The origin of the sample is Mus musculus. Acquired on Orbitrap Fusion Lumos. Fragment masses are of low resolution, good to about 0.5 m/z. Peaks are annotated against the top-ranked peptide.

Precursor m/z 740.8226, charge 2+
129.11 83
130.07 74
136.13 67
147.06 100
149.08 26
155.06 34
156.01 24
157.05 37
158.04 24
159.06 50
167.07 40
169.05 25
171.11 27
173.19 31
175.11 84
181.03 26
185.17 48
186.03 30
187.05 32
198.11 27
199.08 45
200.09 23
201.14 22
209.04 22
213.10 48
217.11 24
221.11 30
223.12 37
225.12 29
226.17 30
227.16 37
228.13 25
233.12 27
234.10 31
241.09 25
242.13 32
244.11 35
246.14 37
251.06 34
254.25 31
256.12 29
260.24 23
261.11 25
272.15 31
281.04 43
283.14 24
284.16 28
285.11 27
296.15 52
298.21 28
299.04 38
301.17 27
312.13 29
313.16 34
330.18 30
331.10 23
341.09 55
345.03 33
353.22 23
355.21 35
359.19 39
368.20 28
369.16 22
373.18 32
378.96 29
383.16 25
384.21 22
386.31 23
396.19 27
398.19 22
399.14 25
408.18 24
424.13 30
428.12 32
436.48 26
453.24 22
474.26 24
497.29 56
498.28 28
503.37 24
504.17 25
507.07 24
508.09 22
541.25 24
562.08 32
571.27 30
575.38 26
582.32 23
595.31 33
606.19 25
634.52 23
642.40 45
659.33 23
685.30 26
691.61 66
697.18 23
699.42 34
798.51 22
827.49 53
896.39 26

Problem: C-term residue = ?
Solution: K (lysine).

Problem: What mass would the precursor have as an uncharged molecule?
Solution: 1479.631 Da, the result of (m/z minus 1.00728) times 2.

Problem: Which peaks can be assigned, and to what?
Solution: 147.06 -> y1 +K | 246.14 -> y2 +V | 359.19 -> y3 +I | 642.40 -> y6 +PGE | 699.42 -> y7 +G | 827.49 -> y9 +GA | 261.11 -> b2 +ME | 428.12 -> b3 +S[Phospho] | 507.07 -> b4-H2O | 233.12 -> a2 | 691.61 -> precursor-H3PO4²⁺

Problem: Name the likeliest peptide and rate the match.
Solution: MES[Phospho]PEGAGPGEIVK 99%

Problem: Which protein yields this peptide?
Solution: Dysbindin domain-containing protein 1 (Dbndd1, Q9CZ00), residues 1 to 14.

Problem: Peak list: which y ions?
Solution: y1, y2, y3, y6, y7 and y9.

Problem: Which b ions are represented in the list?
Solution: b2 and b3.

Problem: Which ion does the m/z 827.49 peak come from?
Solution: m/z: 827.49 | Ion: y9 | Description: the last 9 residues (GAGPGEIVK), charge 1+